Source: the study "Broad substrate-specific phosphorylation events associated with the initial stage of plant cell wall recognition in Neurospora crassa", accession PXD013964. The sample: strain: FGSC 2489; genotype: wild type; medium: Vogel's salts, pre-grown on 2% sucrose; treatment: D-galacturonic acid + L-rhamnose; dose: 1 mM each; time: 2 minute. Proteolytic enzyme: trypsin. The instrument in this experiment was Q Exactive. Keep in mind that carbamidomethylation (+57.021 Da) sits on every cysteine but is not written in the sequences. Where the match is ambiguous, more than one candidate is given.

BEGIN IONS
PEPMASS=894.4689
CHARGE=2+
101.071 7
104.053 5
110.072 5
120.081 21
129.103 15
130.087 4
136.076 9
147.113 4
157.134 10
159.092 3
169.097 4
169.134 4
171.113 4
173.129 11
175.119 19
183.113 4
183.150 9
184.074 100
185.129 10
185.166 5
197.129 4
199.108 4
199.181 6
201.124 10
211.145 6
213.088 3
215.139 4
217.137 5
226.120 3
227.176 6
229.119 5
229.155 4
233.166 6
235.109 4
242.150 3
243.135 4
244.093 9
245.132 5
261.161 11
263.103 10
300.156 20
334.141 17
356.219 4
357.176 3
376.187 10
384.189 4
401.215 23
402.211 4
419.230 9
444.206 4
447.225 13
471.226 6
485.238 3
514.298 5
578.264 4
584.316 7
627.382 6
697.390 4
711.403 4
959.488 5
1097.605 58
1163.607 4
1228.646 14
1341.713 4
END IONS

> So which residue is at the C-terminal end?
R (arginine).

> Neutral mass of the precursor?
Take the m/z, subtract 1.00728, multiply what remains by 2, and you get 1786.923 Da.

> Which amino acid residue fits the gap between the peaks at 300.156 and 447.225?
The match is phenylalanine (F): gap 147.069, residue mass 147.068.

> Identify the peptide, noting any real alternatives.
IADFLMPMLELIPER - 0.90

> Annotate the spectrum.
1097.61 = y9, 401.22 = y3, 120.08 = imm. F, 300.16 = b3, 175.12 = y1, 334.14 = internal ADF, 1228.65 = y10, 447.23 = b4, 185.13 = b2, 376.19 = internal DFL, 157.13 = a2, 419.23 = a4, 584.32 = internal PMLEL, 471.23 = internal PMLE, 627.38 = y5, 104.05 = imm. M, 514.30 = y4, 384.19 = y3-17, 356.22 = internal LEL

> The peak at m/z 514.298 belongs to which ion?
The signal at m/z 514.298 is annotated y4: the last 4 residues (IPER), charge 1+.

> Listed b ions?
b2, b3 and b4.

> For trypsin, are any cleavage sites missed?
Zero missed sites.

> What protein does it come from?
non-specific serine/threonine protein kinase (NCU09202, V5IR68), residues 518 to 532.